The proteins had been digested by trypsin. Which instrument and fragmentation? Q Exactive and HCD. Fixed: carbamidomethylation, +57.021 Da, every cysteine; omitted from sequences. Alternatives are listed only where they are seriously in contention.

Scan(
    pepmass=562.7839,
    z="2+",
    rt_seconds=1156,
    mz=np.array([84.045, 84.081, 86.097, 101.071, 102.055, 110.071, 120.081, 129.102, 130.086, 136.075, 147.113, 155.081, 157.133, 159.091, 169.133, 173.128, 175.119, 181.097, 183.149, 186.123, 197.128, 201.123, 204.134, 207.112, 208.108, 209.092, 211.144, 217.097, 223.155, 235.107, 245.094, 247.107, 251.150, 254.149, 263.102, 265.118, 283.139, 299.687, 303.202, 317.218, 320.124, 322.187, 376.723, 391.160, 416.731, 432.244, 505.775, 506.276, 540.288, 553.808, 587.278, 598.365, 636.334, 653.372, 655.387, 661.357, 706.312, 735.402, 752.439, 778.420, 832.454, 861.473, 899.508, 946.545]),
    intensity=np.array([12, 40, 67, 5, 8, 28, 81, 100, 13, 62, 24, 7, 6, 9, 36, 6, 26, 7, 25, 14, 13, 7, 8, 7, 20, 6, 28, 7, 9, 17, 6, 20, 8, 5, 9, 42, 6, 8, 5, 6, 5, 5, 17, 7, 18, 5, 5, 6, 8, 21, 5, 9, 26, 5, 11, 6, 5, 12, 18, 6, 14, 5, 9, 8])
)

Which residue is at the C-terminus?
K, that is, lysine.

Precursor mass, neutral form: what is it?
Using (m/z − 1.00728) × 2, the mass is 1123.553 Da.

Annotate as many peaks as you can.
147.11  y1
317.22  y3
432.24  y4
636.33  y6
735.40  y7
832.45  y8
416.73  y8^2
129.10  y1-H2O
130.09  y1-NH3
102.06  a1
265.12  a2
254.15  internal-PVG
320.12  internal-GFD
391.16  internal-GFDA
587.28  internal-PVGFDA
84.05  immonium E-H2O
84.08  immonium K-NH3
120.08  immonium F
136.08  immonium Y

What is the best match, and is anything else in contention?
1. EYPVGFDAVK (confidence 0.99)

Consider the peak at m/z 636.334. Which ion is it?
m/z 636.334: y6, the last 6 residues (GFDAVK), charge 1+.

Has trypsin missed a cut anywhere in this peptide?
No, none.

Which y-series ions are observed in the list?
y1, y3, y4, y6, y7 and y8.